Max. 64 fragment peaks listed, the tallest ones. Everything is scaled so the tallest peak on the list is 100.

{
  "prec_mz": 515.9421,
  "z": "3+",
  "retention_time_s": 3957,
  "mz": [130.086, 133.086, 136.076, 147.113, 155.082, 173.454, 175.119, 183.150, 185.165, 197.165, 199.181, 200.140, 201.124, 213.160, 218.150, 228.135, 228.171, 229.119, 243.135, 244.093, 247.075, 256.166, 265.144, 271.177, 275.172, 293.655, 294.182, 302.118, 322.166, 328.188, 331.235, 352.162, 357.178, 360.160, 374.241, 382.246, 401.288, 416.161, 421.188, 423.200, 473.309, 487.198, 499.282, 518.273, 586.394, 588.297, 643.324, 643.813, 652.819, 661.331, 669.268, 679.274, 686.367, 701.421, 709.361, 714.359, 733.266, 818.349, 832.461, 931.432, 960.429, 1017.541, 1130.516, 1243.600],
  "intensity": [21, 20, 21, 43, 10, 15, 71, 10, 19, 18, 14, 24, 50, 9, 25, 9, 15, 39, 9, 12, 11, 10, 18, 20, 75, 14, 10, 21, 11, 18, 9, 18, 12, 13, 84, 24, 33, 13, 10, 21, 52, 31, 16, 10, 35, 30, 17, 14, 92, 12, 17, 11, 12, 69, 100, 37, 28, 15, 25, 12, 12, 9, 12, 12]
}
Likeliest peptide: KVPGM[Oxidation]GGAMDLVVGAK, probability 99%
Calculated monoisotopic mass: 1544.8055 Da | Precursor mass error: -0.6 ppm | Explained intensity: 62% | Cleavages seen: 14 of 15 | From protein: 3-oxoacid CoA-transferase, B subunit (dxnH2, D5RCS1) | Residues the ladder does not order: P3-G4
Fragment assignments:
709.361: y15++
374.241: y4
275.172: y3
701.421: y7
473.309: y5
201.124: y2-NH3
147.113: y1
229.119: DL internal
714.359: b8
586.394: y6
487.198: PGM[Oxidation]GGA internal
218.150: y2
832.461: y8
200.140: y2-H2O
382.246: b4
130.086: y1-NH3
302.118: PGM[Oxidation] internal
185.165: LV-CO internal
328.188: DLV internal
265.144: b5++
643.324: b7
228.171: b2
293.655: b6++
360.160: MDL internal
416.161: PGM[Oxidation]GG internal
686.367: a8
960.429: b10
322.166: b7++
247.075: MD internal
256.166: VVG internal
155.082: PG internal
213.160: LV internal
228.135: VGA internal
1017.541: y11

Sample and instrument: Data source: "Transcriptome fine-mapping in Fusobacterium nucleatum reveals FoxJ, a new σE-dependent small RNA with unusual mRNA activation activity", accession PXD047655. This one is from Fusobacterium nucleatum subsp. nucleatum ATCC 23726. Sample details: strain: ATCC 23726; material: cells; genome: NZ_CP028109.1. Protease for the digest: trypsin. Acquisition: HCD on Orbitrap Fusion.